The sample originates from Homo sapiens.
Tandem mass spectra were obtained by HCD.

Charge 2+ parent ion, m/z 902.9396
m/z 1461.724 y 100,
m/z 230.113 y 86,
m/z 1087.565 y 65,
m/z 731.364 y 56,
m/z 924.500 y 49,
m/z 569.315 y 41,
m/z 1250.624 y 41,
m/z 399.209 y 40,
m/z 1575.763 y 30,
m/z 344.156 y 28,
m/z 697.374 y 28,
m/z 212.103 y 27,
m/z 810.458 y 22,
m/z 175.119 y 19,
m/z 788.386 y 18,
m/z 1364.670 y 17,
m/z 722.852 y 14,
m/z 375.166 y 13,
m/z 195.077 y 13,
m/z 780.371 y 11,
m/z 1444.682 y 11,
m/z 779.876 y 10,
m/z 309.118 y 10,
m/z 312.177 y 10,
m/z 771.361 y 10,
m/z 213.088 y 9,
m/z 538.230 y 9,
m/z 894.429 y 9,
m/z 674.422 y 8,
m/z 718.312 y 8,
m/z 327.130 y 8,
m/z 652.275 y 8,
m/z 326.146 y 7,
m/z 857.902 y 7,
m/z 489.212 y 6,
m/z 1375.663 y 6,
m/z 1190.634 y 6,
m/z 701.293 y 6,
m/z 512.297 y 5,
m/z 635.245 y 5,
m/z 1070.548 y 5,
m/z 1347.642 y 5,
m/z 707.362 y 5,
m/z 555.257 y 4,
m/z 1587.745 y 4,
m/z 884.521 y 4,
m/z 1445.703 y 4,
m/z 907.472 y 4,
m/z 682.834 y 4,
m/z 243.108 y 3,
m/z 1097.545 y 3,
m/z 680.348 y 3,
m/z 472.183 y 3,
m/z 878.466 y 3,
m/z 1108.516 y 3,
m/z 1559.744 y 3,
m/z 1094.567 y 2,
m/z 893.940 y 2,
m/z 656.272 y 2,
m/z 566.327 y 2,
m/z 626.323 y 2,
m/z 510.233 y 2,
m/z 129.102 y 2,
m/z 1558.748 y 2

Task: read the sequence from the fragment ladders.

The uncharged mass of the precursor at m/z 902.9396 (2+) is 1803.865 Da.

Stepping through the y ions from the C-terminus, beginning from water plus a proton (19.018):
y1 175.119: +156.101 = R
y2 312.177: +137.058 = H
y3 399.209: +87.032 = S
y4 512.297: +113.088 = L/I
y5 569.315: +57.018 = G
y6 697.374: +128.059 = Q
y7 810.458: +113.084 = L/I
y8 924.500: +114.042 = N
y9 1087.565: +163.065 = Y
y10 1250.624: +163.059 = Y
y11 1364.670: +114.046 = N
y12 1461.724: +97.054 = P
y13 1575.763: +114.039 = N
From the last y ion to the whole peptide (MH+): 229.11 = a gap, perhaps Q + T

Take a proton (1.007) as the start and read the b series from the N-terminus:
b2 230.113: +229.106 = a gap, perhaps Q + T
b3 344.156: +114.043 = N
b5 555.257: +211.101 = a gap, perhaps N + P
b6 718.312: +163.055 = Y

What the steps support is <gap 229.106>NPNYYNLQGLSHR; they leave the rest open. Each L may be isoleucine.

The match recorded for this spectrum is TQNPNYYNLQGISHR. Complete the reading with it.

Gap 229.106 -> TQ (229.106)
Calculated mass 1803.865 Da; observed 1803.865 Da.

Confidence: 0.99
Ions assigned: 175.119 y1, 212.103 b2-H2O, 213.088 b2-NH3, 230.113 b2, 243.108 internal-QN, 312.177 y2, 326.146 b3-H2O, 327.130 b3-NH3, 344.156 b3, 375.166 internal-PNY, 399.209 y3, 489.212 internal-NPNY, 512.297 y4, 538.230 b5-NH3, 555.257 b5, 569.315 y5, 652.275 internal-PNYYN, 680.348 y6-NH3, 682.834 y11 2+, 697.374 y6, 701.293 b6-NH3, 718.312 b6, 722.852 y12-NH3 2+, 731.364 y12 2+, 779.876 y13-NH3 2+, 788.386 y13 2+, 810.458 y7, 893.940 precursor-H2O 2+, 894.429 precursor-NH3 2+, 907.472 y8-NH3, 924.500 y8, 1087.565 y9, 1250.624 y10, 1347.642 y11-NH3, 1364.670 y11, 1461.724 y12, 1558.748 y13-NH3, 1559.744 y13-NH3 iso1, 1575.763 y13